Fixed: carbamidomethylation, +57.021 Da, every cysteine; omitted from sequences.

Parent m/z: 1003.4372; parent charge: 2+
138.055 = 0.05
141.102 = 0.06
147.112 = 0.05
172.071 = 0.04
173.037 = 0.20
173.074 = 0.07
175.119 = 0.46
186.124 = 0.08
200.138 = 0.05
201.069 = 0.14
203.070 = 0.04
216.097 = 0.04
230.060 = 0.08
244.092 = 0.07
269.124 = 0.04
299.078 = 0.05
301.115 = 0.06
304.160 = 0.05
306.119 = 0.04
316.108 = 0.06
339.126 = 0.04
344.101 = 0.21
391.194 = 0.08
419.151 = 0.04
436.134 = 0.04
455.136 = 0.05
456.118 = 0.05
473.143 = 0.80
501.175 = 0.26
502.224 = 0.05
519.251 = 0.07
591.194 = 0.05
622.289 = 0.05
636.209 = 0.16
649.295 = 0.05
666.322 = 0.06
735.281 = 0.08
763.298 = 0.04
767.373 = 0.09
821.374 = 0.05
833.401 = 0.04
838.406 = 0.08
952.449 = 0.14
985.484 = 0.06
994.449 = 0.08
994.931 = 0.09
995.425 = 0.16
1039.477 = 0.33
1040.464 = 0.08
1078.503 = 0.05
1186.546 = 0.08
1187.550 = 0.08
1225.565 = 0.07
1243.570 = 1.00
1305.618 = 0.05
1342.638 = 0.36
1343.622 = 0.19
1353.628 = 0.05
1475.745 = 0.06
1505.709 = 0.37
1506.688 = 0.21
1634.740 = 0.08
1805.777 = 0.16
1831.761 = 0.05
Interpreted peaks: none made
Likeliest peptide: unidentified

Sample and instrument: The sample originates from Homo sapiens. Experimental condition: strain: VM-CUB-1; material: cultured cells; genotype: HDAC5 overexpression (lentiviral); health: urothelial carcinoma; medium: DMEM GlutaMAX with 10% fetal calf serum. Digestion enzyme: trypsin. Instrument: Q Exactive; fragmentation: HCD.